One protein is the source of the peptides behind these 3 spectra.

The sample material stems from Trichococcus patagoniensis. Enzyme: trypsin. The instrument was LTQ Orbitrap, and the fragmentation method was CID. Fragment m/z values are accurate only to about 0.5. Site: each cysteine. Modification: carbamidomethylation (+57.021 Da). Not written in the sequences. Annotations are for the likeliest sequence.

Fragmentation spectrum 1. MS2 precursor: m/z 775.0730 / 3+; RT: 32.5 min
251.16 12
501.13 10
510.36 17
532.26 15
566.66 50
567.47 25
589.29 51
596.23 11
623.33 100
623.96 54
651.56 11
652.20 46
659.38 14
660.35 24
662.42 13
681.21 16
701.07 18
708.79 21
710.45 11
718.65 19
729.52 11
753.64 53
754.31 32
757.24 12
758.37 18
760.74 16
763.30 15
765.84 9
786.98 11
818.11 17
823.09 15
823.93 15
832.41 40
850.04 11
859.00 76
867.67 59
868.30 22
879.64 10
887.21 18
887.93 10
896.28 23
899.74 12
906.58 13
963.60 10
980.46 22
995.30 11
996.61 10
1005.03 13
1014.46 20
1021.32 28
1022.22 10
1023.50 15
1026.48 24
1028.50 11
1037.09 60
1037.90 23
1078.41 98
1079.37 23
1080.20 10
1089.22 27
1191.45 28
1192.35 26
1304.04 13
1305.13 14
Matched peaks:
mz,ion
1021.32,y9
1078.41,y10
1191.45,y11
596.23,y11²⁺
980.46,y18²⁺
1037.09,y19²⁺
729.52,y20³⁺
251.16,b2
510.36,b9²⁺
566.66,b10²⁺
623.33,b11²⁺
652.20,b12²⁺
708.79,b14²⁺
818.11,b16²⁺
899.74,b17²⁺
1023.50,b19²⁺
1089.22,b20²⁺
589.29,b5-NH3
659.38,b6-H2O
660.35,b6-NH3
1022.22,y9 isotope
1079.37,y10 isotope
1192.35,y11 isotope
Suggested sequence: HLLNKADKVLIGGGM[Oxidation]AYTFMK
Confidence: strong, 90%

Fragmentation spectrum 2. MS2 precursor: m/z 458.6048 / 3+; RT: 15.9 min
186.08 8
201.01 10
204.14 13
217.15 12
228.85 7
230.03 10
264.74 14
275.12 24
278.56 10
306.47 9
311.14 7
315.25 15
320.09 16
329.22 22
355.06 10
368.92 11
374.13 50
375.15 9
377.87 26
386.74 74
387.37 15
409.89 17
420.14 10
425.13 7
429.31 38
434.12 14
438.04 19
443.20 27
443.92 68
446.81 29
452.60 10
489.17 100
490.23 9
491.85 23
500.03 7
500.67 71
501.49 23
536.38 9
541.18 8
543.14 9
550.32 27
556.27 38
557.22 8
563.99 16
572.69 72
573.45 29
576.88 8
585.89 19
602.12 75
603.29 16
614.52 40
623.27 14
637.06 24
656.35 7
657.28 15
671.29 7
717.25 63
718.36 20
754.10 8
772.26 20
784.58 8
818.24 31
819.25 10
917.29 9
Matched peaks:
mz,ion
204.14,y2
275.12,y3
374.13,y4
489.17,y5
602.12,y6
717.25,y7
818.24,y8
917.29,y9
572.69,y11²⁺
637.06,y12²⁺
425.13,y12³⁺
230.03,b2
556.27,b5
278.56,b5²⁺
657.28,b6
329.22,b6²⁺
772.26,b7
386.74,b7²⁺
443.20,b8²⁺
500.67,b9²⁺
550.32,b10²⁺
585.89,b11²⁺
614.52,b12²⁺
186.08,y2-H2O
320.09,b6-H2O²⁺
434.12,b8-H2O²⁺
491.85,b9-H2O²⁺
541.18,b10-H2O²⁺
576.88,b11-H2O²⁺
409.89,y8²⁺ or b12³⁺
452.60,prec-H2O³⁺
375.15,y4 isotope
490.23,y5 isotope
557.22,b5 isotope
603.29,y6 isotope
718.36,y7 isotope
819.25,y8 isotope
Suggested sequence: TKKVVTDLDVAGK
Confidence: very strong, 99%

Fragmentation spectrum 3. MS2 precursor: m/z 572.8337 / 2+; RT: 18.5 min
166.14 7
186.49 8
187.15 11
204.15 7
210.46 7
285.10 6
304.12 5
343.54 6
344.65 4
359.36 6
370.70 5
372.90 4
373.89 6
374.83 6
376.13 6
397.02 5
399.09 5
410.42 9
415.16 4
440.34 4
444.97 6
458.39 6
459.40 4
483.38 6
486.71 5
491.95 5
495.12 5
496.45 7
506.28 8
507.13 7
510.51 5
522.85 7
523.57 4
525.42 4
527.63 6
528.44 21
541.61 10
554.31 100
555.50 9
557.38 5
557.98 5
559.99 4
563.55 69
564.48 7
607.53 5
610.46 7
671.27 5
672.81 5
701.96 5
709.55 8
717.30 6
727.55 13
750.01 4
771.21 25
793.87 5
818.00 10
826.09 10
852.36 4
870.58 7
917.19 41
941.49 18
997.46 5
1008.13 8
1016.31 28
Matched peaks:
mz,ion
373.89,y4
717.30,y7
818.00,y8
917.19,y9
1016.31,y10
771.21,b7
941.49,b9
852.36,b8-H2O
563.55,prec-H2O²⁺
Suggested sequence: KVVTDLDVAGK
Confidence: very strong, 99%

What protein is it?
Phosphoglycerate kinase (pgk, A0A2T5IN96).

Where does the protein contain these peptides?
TKKVVTDLDVAGK (2-14), KVVTDLDVAGK (4-14), HLLNKADKVLIGGGMAYTFMK (212-232).

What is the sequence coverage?
They cover 9% of the protein, 34 of its 396 residues.